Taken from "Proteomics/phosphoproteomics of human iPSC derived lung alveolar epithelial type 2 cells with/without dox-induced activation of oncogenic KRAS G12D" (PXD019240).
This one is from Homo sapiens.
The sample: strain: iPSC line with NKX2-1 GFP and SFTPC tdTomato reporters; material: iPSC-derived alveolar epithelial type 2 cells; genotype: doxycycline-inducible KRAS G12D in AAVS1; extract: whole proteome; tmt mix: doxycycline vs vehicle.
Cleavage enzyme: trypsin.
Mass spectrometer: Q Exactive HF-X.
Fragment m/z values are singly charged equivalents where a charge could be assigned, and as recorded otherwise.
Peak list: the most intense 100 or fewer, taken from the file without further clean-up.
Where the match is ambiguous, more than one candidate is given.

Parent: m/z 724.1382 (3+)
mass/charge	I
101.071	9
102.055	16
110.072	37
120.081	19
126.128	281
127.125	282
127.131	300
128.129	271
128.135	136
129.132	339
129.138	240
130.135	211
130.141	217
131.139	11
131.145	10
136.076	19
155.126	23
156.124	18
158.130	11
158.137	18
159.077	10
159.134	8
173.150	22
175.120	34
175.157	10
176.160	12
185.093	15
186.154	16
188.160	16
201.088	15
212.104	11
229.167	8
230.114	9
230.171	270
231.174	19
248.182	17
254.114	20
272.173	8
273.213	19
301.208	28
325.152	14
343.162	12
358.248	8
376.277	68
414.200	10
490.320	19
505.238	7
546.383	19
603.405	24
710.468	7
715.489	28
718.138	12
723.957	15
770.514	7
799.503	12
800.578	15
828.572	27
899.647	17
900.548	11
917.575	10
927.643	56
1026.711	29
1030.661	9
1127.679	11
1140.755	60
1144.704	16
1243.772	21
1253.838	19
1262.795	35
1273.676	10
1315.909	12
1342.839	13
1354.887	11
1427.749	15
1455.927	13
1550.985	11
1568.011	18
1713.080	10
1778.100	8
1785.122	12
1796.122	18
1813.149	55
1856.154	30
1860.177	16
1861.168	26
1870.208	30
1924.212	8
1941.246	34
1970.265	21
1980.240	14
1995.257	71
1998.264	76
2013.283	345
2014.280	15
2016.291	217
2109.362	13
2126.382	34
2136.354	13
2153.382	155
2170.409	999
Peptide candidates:
1. [+229.1629]-AGK[+229.1629]IVVNLTGRLNK[+229.1629], 99%
Mods: a TMT 6/10/11-plex tag on the N-terminus, a TMT 6/10/11-plex tag on K3 and a TMT 6/10/11-plex tag on K14 | Chemical formula: C89[13C]12H179N24[15N]3O24 | Calculated mass: 2169.3930 Da | Precursor mass error: -0.1 ppm | Explained intensity: 71% | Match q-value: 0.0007 | Source protein: Small ribosomal subunit protein uS8 (RPS15A, P62244) | Residues: 58-71 | Residues whose order the peaks leave open: G2-K3, G10-R11
Annotation: {"376.28": "y1", "490.32": "y2", "603.41": "y3", "917.58": "y6", "1030.66": "y7", "1144.70": "y8", "1243.77": "y9", "1342.84": "y10", "1455.93": "y11", "1870.21": "y13", "301.21": "b1", "715.49": "b3", "358.25": "b3 2+", "828.57": "b4", "927.64": "b5", "1026.71": "b6", "1140.76": "b7", "1253.84": "b8", "1354.89": "b9", "1568.01": "b11", "799.50": "y5-NH3", "900.55": "y6-NH3", "1127.68": "y8-NH3", "1550.99": "b11-NH3", "1778.10": "b13-NH3", "273.21": "a1", "800.58": "a4", "899.65": "a5", "718.14": "parent-H2O 3+", "2170.41": "parent", "230.17": "tag ion", "126.13": "tag reporter", "127.13": "tag reporter", "127.13": "tag reporter", "128.13": "tag reporter", "128.14": "tag reporter", "129.13": "tag reporter", "129.14": "tag reporter", "130.14": "tag reporter", "130.14": "tag reporter", "131.14": "tag reporter", "131.15": "tag reporter", "231.17": "tag ion isotope"}